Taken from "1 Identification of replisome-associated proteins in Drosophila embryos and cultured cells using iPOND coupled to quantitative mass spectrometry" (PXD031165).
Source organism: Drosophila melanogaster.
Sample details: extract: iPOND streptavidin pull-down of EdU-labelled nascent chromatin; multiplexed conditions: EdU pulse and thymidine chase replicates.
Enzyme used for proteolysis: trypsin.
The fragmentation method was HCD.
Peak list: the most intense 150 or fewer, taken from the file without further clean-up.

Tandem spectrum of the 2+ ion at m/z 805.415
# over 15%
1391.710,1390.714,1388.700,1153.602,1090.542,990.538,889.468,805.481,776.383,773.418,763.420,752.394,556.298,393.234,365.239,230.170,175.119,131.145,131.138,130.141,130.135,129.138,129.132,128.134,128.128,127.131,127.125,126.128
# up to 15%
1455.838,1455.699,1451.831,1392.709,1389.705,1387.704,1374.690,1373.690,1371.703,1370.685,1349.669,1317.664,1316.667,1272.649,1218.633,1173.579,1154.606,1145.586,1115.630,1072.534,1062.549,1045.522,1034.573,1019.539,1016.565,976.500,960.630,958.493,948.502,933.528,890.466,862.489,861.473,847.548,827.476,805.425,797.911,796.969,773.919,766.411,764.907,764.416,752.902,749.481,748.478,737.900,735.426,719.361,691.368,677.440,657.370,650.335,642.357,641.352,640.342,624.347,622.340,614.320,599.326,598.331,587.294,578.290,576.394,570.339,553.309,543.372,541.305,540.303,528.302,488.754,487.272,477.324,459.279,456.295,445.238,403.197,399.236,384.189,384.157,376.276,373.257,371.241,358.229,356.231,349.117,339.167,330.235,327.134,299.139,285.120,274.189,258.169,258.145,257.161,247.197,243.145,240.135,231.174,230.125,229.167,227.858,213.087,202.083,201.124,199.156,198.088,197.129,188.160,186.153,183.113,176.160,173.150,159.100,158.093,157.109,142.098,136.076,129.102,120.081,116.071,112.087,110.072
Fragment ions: {"175.119": "y_1 +R", "274.189": "y_2 +V", "373.257": "y_3 +V", "393.234": "b_1 +(+229.16)-Y", "556.298": "b_2 +Y", "719.361": "b_3 +Y", "776.383": "b_4 +G", "889.468": "b_5 +I", "976.500": "b_6 +S", "1090.542": "b_7 +N", "157.109": "y_1-18", "158.093": "y_1-17", "257.161": "y_2-17", "356.231": "y_3-17", "456.295": "y_4-64", "570.339": "y_5-64", "657.370": "y_6-64", "827.476": "y_8-64", "990.538": "y_9-64", "1153.602": "y_10-64", "958.493": "b_6-18", "1072.534": "b_7-18", "1173.579": "b_8-64", "1272.649": "b_9-64", "365.239": "a_1", "528.302": "a_2", "691.368": "a_3", "861.473": "a_5", "948.502": "a_6", "1062.549": "a_7", "773.418": "prec-64^2+", "240.135": "GIS-18 internal", "258.145": "GIS internal", "349.117": "SNM(+15.99) internal", "384.157": "YYG internal", "112.087": "R-17 immonium", "136.076": "Y immonium", "230.170": "tag ion", "126.128": "tag reporter", "127.125": "tag reporter", "127.131": "tag reporter", "128.128": "tag reporter", "128.134": "tag reporter", "129.132": "tag reporter", "129.138": "tag reporter", "130.135": "tag reporter", "130.141": "tag reporter", "131.138": "tag reporter", "131.145": "tag reporter", "231.174": "tag ion iso1", "773.919": "prec-64^2+ iso1", "890.466": "b_5 iso1", "1154.606": "y_10-64 iso1"}
Call: (+229.16)-YYYGISNM(+15.99)VVR (prob. 99%)
Formula: C71[13C]4H113N16[15N]O20S
Calculated mass: 1608.8173 Da
Protein: Laminin subunit beta-1 (LanB1, P11046)
Position in protein: 275-285
Order taken from the database: none